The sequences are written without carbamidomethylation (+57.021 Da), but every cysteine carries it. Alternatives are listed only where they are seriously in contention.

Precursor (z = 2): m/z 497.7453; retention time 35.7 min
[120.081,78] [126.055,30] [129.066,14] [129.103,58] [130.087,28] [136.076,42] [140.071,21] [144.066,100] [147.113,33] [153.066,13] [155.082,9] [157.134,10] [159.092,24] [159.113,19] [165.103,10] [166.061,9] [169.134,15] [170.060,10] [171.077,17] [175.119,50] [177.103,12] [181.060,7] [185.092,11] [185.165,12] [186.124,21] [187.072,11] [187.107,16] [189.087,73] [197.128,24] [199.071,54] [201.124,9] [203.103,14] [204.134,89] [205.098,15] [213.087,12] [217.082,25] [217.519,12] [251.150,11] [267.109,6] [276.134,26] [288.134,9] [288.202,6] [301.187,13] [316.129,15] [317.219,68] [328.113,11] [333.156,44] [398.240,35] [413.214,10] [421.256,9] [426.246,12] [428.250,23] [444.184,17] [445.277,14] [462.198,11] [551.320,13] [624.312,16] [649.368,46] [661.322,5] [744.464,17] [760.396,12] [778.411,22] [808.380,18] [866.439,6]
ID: DTEGFQIGK (confidence 0.99)
PTMs: none
Formula: C43H67N11O16
Precursor error: -0.7 ppm
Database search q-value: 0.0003
Source protein: Short/branched chain specific acyl-CoA dehydrogenase, mitochondrial (Acadsb, Q9DBL1)
Organism: Mus musculus
Measured neutral mass: 993.476 Da
Interpreted peaks:
147.11	y1
204.13	y2
317.22	y3
445.28	y4
649.37	y6
778.41	y7
217.08	b2
129.10	y1-H2O
130.09	y1-NH3
186.12	y2-H2O
187.11	y2-NH3
428.25	y4-NH3
760.40	y7-H2O
199.07	b2-H2O
328.11	b3-H2O
189.09	a2
333.16	int GFQ
462.20	int EGFQ
120.08	imm. F

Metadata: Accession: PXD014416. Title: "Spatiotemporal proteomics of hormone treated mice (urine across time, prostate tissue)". Sample origin: Mus musculus. Conditions of this sample: material: prostate; treatment: untreated; time: 8 weeks. The proteins underwent trypsin digestion. Acquisition details: instrument Q Exactive, fragmentation HCD.